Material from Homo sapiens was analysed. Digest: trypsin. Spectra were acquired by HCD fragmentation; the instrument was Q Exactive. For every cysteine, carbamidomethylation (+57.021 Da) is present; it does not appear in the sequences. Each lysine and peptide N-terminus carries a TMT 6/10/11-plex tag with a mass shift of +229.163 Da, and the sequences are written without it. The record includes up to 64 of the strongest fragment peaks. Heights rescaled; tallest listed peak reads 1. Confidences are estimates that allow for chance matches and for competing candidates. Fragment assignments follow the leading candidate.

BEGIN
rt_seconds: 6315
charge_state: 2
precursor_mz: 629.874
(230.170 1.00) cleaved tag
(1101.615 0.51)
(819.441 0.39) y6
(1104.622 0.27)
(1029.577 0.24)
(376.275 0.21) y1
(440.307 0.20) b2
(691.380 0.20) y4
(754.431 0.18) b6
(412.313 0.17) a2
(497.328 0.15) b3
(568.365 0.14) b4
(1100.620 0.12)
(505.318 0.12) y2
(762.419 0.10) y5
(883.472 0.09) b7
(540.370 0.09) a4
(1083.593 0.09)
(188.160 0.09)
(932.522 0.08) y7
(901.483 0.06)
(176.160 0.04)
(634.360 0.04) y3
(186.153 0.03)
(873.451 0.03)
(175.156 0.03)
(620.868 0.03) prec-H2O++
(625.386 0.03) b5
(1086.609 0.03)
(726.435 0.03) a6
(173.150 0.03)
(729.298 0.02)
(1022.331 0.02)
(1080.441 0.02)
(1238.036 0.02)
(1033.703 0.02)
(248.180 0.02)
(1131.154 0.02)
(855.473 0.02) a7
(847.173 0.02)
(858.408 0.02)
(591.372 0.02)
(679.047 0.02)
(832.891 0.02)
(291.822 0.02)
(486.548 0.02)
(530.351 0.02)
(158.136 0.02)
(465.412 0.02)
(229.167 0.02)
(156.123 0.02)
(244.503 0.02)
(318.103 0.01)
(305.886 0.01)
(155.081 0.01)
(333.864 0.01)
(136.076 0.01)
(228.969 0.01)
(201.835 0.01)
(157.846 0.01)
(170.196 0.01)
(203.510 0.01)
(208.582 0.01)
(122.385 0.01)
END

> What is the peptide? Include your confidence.
PIGAGEEK
Confidence: 0.99

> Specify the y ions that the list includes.
y1, y2, y3, y4, y5, y6 and y7.

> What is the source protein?
Threonine--tRNA ligase 1, cytoplasmic (TARS1, P26639), residues 19 to 26.

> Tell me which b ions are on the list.
b2, b3, b4, b5, b6 and b7.

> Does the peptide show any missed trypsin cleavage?
No missed cleavages.